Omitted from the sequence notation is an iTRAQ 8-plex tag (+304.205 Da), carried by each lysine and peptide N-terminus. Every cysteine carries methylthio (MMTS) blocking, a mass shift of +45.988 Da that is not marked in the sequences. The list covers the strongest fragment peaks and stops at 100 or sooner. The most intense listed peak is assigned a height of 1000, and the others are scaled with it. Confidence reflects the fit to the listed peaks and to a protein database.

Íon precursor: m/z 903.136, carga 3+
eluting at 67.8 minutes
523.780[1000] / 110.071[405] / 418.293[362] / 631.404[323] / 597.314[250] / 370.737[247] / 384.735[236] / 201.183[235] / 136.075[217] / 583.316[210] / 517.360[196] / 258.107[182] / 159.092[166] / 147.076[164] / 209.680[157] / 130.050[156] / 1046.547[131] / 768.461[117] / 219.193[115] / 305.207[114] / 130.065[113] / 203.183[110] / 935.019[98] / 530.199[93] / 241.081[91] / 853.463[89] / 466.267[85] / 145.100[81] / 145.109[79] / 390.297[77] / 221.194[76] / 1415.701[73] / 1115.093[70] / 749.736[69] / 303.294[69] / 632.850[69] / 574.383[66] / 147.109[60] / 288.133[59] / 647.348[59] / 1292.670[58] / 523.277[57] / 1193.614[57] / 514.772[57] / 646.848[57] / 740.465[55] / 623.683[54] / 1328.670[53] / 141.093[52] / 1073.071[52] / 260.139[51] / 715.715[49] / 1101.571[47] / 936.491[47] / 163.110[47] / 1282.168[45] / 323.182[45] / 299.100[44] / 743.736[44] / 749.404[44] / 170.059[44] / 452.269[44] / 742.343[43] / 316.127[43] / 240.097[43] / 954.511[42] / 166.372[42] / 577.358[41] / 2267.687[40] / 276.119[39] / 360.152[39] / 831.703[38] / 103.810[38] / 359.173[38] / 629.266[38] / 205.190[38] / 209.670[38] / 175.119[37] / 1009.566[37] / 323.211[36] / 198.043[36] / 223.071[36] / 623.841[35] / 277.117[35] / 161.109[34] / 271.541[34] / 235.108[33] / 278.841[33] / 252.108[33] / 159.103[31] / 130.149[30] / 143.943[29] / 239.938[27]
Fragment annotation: y(1) +Q (147.076), y(2) +E (276.119), y(8) (1328.670), y(9) +S (1415.701), b(1) +L (418.293), b(2) +V (517.360), b(3) +G (574.383), b(4) +G (631.404), b(5) +H (768.461), b(5)^2 (384.735), b(6)^2 +Y (466.267), b(7) +D (1046.547), b(7)^2 (523.780), b(8) +F (1193.614), b(8)^2 (597.314), b(9) +V (1292.670), b(9)^2 (646.848), b(12)^2 +SGK (935.019), b(14)^2 +FE (1073.071), y(1)-NH3 (130.050), y(2)-H2O (258.107), b(7)-H2O^2 (514.772), b(15)-NH3^2 (1115.093), a(1) (390.297), a(5) (740.465), int(GGH) (252.108), int(TW-CO) (260.139), int(FE) (277.117), int(TW) (288.133), int(WE) (316.127), int(SGK) (577.358), H immonium (110.071), Y immonium (136.075), W immonium (159.092), b(9)^2 13C (647.348)
Ranked matches:
  LVGGHYDFVSGKFETWEQ | very high, 99%
Molecular formula: C112[13C]14H183N29[15N]2O35 | Calculated mass: 2706.3903 Da | Backbone bonds with an ion: 14 of 17 | Stretches of unproven order: G11-K12, F13-E14, T15-W16

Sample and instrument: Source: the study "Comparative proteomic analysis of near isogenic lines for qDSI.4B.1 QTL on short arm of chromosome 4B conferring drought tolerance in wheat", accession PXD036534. The sample was obtained from Triticum aestivum. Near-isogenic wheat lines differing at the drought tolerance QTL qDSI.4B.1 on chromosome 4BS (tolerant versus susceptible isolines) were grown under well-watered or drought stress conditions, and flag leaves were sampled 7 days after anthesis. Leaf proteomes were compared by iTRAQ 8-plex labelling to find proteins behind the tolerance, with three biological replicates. Conditions of this sample: strain: near-isogenic line pair qDSI.4B.1-8; material: flag leaf; time: 7 days after anthesis; fraction: 8. Digestion protease: trypsin. Analysis was carried out on Q Exactive HF.